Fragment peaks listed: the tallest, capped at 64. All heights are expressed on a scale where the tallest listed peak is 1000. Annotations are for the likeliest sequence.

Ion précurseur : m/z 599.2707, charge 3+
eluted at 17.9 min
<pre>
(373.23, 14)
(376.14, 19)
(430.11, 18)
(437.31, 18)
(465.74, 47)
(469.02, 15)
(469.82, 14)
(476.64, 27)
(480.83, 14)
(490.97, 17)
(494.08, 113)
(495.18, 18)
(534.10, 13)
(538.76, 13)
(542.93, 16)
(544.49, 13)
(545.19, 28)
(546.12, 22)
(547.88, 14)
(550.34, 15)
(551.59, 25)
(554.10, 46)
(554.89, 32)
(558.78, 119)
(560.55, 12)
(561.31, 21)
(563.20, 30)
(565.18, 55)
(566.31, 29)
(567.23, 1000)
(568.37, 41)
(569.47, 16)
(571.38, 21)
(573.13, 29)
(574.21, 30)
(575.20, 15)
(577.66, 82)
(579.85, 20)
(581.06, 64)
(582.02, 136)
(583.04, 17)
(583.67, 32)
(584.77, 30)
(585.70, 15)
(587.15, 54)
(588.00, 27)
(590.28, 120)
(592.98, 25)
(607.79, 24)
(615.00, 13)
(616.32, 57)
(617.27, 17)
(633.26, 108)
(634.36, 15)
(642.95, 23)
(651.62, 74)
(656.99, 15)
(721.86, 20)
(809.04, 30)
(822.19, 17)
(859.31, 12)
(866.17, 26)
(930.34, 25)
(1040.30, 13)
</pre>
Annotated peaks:
494.08	y4+
565.18	y5+
866.17	y8+
582.02	y11++
633.26	b4+
930.34	b7+
465.74	b7++
495.18	y4+ isotope
634.36	b4+ isotope
Peptide: (tmt)-SQTSPEAGDEAGDM(ox)R
Match confidence: near certain, 99%
Other possibilities: none found
Modifications: a TMT 6/10/11-plex tag on the N-terminus and oxidation on M14
Mass error: +0.5 ppm
Bond coverage: 4 of 14
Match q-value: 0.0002
Precursor neutral mass: 1794.790 Da

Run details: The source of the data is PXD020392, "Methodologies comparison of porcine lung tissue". The sample is from Sus scrofa domesticus. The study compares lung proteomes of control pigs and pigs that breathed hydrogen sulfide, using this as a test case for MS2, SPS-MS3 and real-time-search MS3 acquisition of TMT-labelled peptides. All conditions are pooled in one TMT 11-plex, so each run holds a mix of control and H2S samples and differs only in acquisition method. The sample: material: lung tissue; tmt mix: control and hydrogen sulfide inhalation lung samples; fraction: fraction 4. Peptides were produced with trypsin as the protease. Fragmentation by CID; spectra measured on Orbitrap Fusion Lumos. Fragment masses are of low resolution, good to about 0.5 m/z.